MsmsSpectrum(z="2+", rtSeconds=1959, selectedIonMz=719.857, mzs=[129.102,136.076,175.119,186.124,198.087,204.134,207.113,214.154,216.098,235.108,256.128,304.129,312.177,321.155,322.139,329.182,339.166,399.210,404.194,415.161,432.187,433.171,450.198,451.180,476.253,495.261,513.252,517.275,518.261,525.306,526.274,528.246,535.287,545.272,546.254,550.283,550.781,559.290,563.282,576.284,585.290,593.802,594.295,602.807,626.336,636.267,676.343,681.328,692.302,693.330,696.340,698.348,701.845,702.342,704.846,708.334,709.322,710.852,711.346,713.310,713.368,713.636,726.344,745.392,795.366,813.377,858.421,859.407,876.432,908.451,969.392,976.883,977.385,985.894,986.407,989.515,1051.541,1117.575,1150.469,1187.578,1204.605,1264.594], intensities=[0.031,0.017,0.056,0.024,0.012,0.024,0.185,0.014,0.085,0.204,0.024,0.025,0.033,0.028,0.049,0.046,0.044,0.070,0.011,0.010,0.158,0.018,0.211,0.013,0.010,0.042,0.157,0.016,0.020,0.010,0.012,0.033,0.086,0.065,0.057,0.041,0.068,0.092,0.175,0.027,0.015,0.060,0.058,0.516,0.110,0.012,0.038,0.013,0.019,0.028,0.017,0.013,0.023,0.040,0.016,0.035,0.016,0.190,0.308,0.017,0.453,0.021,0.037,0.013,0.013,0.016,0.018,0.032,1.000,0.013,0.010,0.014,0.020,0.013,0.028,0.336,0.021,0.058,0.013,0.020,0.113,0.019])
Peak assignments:
175.119: y1
312.177: y2
399.210: y3
513.252: y4
626.336: y5
713.368: y6
876.432: y7
989.515: y8
495.261: y8^2
1117.575: y9
559.290: y9^2
1204.605: y10
602.807: y10^2
676.343: y11^2
235.108: b2
322.139: b3
450.198: b4
563.282: b5
726.344: b6
813.377: b7
1264.594: b11
696.340: y6-NH3
858.421: y7-H2O
859.407: y7-NH3
550.283: y9-H2O^2
550.781: y9-NH3^2
1187.578: y10-NH3
593.802: y10-H2O^2
594.295: y10-NH3^2
304.129: b3-H2O
432.187: b4-H2O
433.171: b4-NH3
545.272: b5-H2O
546.254: b5-NH3
708.334: b6-H2O
709.322: b6-NH3
795.366: b7-H2O
908.451: b8-H2O
207.113: a2
535.287: a5
698.348: a6
710.852: p-H2O^2
711.346: p-NH3^2
198.087: int. SQ-H2O
216.098: int. SQ
329.182: int. SQI
476.253: int. FSQI
136.076: Imm-Y
Candidate peptides:
1) SFSQIYSLNSHR, confident
Modified residues: none
Chemical formula: C63H95N19O20
Calculated mass: 1437.7001 Da
Intensity explained: 89%
Neutral mass: 1437.699 Da
Stretches of unproven order: none

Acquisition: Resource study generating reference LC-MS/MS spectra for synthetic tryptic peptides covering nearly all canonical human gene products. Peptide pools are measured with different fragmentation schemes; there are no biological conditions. Conditions of this sample: run type: standard. Fragmented by HCD. Source: synthetic peptides.